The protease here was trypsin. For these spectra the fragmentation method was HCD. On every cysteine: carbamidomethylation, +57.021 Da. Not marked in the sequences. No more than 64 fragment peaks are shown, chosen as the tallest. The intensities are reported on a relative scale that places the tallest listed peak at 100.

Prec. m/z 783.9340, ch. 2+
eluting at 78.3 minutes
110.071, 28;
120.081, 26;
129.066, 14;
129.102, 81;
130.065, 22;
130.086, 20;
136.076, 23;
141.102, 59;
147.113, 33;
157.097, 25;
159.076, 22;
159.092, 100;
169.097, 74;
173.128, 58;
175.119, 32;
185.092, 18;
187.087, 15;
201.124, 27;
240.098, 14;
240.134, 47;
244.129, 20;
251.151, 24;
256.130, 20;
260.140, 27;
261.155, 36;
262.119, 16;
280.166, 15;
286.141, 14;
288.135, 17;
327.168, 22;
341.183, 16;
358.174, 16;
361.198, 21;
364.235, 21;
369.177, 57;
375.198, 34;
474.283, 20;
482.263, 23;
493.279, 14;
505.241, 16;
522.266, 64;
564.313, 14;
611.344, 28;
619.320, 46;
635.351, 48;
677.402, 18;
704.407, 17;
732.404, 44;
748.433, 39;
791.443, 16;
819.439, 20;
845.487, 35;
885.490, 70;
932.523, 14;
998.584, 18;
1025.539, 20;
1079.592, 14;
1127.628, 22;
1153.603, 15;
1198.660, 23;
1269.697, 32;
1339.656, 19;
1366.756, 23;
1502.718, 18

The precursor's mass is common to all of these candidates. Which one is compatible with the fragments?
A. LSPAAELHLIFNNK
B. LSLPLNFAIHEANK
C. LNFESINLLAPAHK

A
Matched fragment ions of the b and y series: 16 for A, 5 for B and 2 for C.

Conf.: near certain, 99%
Peaks accounted for:
y1	147.113
y2	261.155
y3	375.198
y4	522.266
y5	635.351
y6	748.433
y7	885.490
y8	998.584
y9	1127.628
y9 2+	564.313
y10	1198.660
y11	1269.697
y12	1366.756
b2	201.124
b8	819.439
b9	932.523
y1-H2O	129.102
y1-NH3	130.086
y2-NH3	244.129
y3-NH3	358.174
y4-NH3	505.241
b3-H2O	280.166
a2	173.128
a8	791.443
int. PAA	240.134
int. SPA	256.130
int. SPAA	327.168
int. LHL	364.235
int. PAAE	369.177
int. PAAEL	482.263
int. ELHL	493.279
int. PAAELH	619.320
Imm-H	110.071
Imm-F	120.081